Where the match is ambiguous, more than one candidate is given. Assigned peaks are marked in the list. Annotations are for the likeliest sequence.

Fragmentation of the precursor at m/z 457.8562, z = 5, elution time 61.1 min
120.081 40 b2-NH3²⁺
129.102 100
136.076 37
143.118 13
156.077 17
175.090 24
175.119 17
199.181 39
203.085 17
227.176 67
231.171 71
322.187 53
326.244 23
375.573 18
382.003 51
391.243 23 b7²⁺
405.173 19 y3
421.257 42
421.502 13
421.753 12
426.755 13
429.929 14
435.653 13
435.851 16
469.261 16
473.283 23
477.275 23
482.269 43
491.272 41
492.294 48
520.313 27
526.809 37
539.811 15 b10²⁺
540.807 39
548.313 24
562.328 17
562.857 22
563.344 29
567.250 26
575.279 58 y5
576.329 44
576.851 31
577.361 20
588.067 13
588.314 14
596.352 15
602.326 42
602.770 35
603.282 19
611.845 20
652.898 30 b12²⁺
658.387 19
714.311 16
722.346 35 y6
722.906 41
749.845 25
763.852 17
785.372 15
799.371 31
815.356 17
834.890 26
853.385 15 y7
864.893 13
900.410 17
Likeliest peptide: RVPRSGKPAELLKMFGIDRD (confidence 90%)
Modified residues: none | Molecular formula: C100H169N31O28S | Mass error: -1.2 ppm | Intensity explained: 13% | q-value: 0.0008 | Source protein: Transketolase (TKT, P29401) | Location: 591-610 | Protein's organism: Homo sapiens

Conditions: Species listed for the study: Escherichia coli and Homo sapiens. Protease treatment was omitted before the peptides were measured. Instrument: Orbitrap Exploris 480, HCD.